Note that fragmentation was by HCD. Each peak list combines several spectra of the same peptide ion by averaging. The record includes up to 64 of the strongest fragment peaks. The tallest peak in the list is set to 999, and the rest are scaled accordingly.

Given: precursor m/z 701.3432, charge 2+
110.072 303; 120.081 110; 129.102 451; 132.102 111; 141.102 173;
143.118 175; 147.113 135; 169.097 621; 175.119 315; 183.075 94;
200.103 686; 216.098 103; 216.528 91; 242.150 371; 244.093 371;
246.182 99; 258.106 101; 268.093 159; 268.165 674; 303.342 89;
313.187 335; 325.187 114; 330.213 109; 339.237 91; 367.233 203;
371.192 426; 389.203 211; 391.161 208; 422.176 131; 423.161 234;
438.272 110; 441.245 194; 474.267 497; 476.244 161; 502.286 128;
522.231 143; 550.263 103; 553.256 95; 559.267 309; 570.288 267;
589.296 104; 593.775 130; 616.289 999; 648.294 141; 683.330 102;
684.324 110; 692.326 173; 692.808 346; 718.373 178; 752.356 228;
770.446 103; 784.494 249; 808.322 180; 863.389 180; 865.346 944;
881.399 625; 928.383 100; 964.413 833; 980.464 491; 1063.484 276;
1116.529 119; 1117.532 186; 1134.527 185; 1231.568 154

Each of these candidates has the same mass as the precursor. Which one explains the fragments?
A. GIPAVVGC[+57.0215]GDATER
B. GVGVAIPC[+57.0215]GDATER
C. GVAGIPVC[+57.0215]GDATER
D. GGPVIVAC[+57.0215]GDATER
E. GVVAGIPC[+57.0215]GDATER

A, namely GIPAVVGC[+57.0215]GDATER.

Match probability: 0.99
Peaks accounted for: 143.118 -> a2, 175.119 -> y1, 244.093 -> internal-GDA, 268.165 -> b3, 367.233 -> internal-PAVV, 438.272 -> b5, 476.244 -> y4, 616.289 -> y12²⁺, 648.294 -> y6, 808.322 -> y7, 865.346 -> y8, 964.413 -> y9, 1063.484 -> y10, 1134.527 -> y11, 1231.568 -> y12